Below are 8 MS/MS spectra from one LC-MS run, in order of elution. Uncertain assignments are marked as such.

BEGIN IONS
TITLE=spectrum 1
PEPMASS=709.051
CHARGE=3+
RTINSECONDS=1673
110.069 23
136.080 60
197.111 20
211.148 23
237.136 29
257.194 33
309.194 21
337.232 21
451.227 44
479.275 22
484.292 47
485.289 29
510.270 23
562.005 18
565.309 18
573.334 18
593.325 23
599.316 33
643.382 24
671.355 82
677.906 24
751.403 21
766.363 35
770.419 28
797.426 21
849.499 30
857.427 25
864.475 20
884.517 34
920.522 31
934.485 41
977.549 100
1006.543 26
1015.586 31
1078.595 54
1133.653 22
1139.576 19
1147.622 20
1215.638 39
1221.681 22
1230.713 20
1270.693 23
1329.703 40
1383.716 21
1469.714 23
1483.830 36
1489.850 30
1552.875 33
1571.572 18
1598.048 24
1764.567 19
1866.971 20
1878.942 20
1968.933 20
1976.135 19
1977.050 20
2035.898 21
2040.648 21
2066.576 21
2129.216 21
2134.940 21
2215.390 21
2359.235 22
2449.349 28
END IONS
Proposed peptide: LPAQKWWHTGALYRIGDL
P(correct): 90%
PTMs: none
Monoisotopic mass: 2124.1269 Da
Protein match: Amino acid transporter heavy chain SLC3A2 (SLC3A2, P08195)
Species: Homo sapiens
Assigned peaks:
ion	m/z
H immonium	110.069
b2	211.148
y5	573.334
y11-18(2+)	599.316
y17(3+)	671.355
y7	849.499
y8	920.522
y9	977.549
y17(2+)	1006.543
y10	1078.595
y11	1215.638
y12-18	1383.716
b17-17	1977.050

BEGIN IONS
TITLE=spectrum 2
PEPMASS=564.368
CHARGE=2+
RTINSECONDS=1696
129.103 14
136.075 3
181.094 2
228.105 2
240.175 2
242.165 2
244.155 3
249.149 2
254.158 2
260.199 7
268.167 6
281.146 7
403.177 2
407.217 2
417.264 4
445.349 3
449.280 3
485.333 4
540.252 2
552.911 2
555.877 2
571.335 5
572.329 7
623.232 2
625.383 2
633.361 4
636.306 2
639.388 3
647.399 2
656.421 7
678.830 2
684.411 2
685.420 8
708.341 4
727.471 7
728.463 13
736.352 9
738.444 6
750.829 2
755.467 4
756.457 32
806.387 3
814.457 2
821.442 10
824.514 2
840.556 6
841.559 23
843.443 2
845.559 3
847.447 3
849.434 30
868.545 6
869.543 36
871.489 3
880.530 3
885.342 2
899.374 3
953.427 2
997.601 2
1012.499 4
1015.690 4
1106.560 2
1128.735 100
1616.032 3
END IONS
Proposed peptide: RLFPGLAIKI
P(correct): 60%
Assigned peaks:
ion	m/z
y2	260.199
b3	417.264
b5	571.335
b6	684.411
a7	727.471
b7-17	738.444
b7	755.467
a8	840.556
b8	868.545

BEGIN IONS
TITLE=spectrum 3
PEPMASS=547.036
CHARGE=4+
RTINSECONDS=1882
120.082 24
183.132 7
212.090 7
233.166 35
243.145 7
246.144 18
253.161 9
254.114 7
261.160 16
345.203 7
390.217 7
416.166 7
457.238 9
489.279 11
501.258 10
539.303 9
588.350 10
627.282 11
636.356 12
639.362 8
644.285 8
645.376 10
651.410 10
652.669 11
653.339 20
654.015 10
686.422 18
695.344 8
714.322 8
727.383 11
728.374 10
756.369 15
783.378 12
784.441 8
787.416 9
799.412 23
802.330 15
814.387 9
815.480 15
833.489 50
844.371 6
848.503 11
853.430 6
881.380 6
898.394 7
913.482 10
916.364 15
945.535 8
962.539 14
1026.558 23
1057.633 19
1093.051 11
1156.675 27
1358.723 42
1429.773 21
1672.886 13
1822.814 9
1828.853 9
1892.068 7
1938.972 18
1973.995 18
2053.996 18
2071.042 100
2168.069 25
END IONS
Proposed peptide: LNERNEASDLLERLREEV
P(correct): 90%
PTMs: none
Monoisotopic mass: 2184.1135 Da
Protein match: Low affinity immunoglobulin epsilon Fc receptor (FCER2, P06734)
Species: Homo sapiens
Assigned peaks:
ion	m/z
y7-17(2+)	457.238
y10(2+)	636.356
y16(3+)	653.339
a6	728.374
b6	756.369
y6-17	784.441
y7-17	913.482
y8-17	1026.558
y9	1156.675
y11	1358.723
y12	1429.773

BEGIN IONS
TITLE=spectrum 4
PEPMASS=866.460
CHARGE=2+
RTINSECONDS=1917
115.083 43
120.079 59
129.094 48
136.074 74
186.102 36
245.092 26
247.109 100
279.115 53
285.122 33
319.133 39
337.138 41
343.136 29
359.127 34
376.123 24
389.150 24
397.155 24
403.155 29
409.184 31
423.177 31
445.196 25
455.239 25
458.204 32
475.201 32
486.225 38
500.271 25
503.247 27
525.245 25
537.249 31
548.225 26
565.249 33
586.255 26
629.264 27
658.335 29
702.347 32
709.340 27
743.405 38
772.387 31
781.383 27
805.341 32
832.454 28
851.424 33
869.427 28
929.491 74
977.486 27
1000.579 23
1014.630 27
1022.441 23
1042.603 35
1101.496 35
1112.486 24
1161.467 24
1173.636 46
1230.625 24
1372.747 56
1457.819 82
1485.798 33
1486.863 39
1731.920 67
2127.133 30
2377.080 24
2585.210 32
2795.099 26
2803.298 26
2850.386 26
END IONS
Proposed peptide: KMRMATPLLMQALPM
P(correct): 90%
PTMs: none
Monoisotopic mass: 1730.9068 Da
Protein match: HLA class II histocompatibility antigen gamma chain (CD74, P04233)
Species: Homo sapiens
Assigned peaks:
ion	m/z
y2	247.109
b6-17	702.347
b13(2+)	743.405
b8	929.491
b9	1042.603
b10	1173.636
b12	1372.747
b13	1485.798

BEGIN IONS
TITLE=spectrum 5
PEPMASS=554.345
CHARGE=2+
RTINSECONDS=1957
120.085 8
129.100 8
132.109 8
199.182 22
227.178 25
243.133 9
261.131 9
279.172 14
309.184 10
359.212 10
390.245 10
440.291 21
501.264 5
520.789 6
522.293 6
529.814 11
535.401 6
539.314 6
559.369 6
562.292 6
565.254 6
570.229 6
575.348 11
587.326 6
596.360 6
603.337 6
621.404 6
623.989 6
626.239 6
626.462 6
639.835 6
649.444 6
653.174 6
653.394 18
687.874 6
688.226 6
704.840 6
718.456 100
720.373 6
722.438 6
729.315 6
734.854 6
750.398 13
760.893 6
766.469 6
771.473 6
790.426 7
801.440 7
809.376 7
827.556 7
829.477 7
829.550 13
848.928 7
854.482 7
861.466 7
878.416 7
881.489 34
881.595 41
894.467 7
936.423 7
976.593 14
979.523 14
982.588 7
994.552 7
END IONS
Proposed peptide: ILYPKTLFL
P(correct): 85%
PTMs: none
Monoisotopic mass: 1106.6740 Da
Protein match: Protein phosphatase 3 catalytic subunit alpha (PPP3CA, Q08209)
Species: Homo sapiens
Assigned peaks:
ion	m/z
a2	199.182
b2	227.178
y2	279.172
b3	390.245
int(PKTL)	440.291
y5	621.404
y6	718.456
b8	976.593

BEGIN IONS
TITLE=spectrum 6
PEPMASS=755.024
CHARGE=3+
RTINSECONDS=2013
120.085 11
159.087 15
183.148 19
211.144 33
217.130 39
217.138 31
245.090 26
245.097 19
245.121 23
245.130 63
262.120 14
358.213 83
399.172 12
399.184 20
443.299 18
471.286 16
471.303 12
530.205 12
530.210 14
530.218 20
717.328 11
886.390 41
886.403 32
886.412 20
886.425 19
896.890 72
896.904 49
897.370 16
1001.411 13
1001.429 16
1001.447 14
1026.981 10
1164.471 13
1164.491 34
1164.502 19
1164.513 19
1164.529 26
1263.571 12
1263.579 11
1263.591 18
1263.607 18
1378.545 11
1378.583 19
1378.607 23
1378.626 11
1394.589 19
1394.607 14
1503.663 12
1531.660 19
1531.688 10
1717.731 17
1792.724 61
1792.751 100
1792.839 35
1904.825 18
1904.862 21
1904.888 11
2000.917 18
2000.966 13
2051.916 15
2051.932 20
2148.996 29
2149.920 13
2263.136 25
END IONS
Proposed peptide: LPFLPSTEDVYDCRVEHWG
P(correct): 99%
PTMs: none
Monoisotopic mass: 2262.0416 Da
Protein match: HLA class II histocompatibility antigen, DR alpha chain (HLA-DRA, P01903)
Species: Homo sapiens
Assigned peaks:
ion	m/z
a2	183.148
b2	211.144
y2	262.120
b3	358.213
y3	399.172
b4	471.303
int(PSTED)	530.210
y18(3+)	717.328
y7	886.403
y15(2+)	896.890
y8	1001.429
y9	1164.491
y10	1263.571
y11	1378.583
y15	1792.751

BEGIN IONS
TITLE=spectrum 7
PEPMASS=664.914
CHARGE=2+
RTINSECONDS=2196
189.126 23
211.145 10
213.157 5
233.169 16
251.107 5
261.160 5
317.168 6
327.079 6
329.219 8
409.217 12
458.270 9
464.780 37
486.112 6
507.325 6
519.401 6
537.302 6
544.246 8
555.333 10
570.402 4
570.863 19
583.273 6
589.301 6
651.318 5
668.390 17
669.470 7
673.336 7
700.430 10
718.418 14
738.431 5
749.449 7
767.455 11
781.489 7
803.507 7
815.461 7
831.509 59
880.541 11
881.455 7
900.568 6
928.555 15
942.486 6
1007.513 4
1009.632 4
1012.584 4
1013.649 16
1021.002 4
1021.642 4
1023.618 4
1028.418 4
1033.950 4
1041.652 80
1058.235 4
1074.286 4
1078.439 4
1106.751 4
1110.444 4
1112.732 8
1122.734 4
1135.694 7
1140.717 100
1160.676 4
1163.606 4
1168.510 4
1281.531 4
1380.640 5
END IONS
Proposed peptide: FIIKSELPLVIG
P(correct): 99%
PTMs: none
Monoisotopic mass: 1327.8115 Da
Protein match: Sodium-coupled neutral amino acid transporter 5 (SLC38A5, Q8WUX1)
Species: Homo sapiens
Assigned peaks:
ion	m/z
y2	189.126
int(LP)	211.145
a2	233.169
b2	261.160
int(IKSE)	458.270
b8(2+)	464.780
b10(2+)	570.863
b6	718.418
a7	803.507
b7	831.509
a8	900.568
b8	928.555
a9	1013.649
b9-18	1023.618
b9	1041.652
b10	1140.717

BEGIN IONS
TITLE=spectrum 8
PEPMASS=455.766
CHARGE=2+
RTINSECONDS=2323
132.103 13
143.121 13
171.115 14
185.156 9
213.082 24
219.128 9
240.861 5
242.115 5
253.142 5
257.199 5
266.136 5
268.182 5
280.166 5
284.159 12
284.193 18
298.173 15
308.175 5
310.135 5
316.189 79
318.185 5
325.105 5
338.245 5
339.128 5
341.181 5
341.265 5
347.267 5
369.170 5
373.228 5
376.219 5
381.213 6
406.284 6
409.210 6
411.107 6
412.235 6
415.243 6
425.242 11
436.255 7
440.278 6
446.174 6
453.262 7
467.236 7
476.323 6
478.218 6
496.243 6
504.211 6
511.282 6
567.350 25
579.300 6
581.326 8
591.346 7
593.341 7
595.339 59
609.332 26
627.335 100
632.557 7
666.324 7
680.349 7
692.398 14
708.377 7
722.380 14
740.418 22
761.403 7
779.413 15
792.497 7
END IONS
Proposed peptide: GLLPDVPSL
P(correct): 85%
PTMs: none
Monoisotopic mass: 909.5171 Da
Protein match: Membrane-bound acylglycerophosphatidylinositol O-acyltransferase MBOAT7 (MBOAT7, Q96N66)
Species: Homo sapiens
Assigned peaks:
ion	m/z
y1	132.103
b2	171.115
int(VPS)	284.159
b3	284.193
y3-18	298.173
y3	316.189
int(PDVP)	409.210
int(LPDV)	425.242
int(PDVPS)	496.243
a6	567.350
b6	595.339
y6-18	609.332
y6	627.335
b7	692.398
y7	740.418

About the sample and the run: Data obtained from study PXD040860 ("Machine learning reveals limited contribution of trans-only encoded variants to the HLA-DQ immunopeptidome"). Sample origin: Homo sapiens. Experimental condition: run type: fraction series; strain: IHW09093; material: HLA-homozygous B lymphoblastoid cells; medium: RPMI with 15% fetal bovine serum and sodium pyruvate; extract: HLA-DQ-bound peptides (SPVL3 antibody affinity eluate); fraction: RP-HPLC fraction 25. Prep note: protease digestion skipped. Instrument: TripleTOF 5600.